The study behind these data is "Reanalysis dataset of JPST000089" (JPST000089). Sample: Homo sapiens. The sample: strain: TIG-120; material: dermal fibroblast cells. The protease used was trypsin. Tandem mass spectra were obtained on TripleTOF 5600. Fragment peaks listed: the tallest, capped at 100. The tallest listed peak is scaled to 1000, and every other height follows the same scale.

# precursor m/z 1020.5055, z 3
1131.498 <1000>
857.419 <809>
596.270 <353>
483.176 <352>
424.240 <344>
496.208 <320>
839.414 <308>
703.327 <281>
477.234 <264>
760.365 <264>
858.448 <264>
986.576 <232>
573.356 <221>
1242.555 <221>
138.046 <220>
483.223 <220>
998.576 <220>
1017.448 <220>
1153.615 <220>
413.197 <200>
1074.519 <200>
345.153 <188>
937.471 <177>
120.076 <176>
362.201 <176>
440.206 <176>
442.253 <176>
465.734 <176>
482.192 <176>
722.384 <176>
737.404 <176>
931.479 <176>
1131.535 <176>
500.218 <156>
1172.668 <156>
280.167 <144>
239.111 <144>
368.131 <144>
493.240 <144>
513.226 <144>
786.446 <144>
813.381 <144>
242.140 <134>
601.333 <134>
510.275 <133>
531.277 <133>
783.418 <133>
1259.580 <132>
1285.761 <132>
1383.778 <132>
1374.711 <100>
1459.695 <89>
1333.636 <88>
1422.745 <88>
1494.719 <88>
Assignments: 239.111: b2-H2O, 362.201: y4, 477.234: y5, 482.192: b4-H2O, 483.176: b4-NH3, 496.208: int(PGPED), 500.218: b4, 596.270: b5-NH3, 703.327: y7, 760.365: y8, 783.418: b7, 839.414: y9-H2O, 857.419: y9, 1017.448: y10, 1131.498: y12, 1153.615: b10-H2O, 1383.778: b12
Rank 1: QQQDLVAFLQLVGC[Carbamidomethyl]SLQGGC[Carbamidomethyl]PGPEDAGSK
Estimated probability: 60%
Precursor neutral mass: 3058.495 Da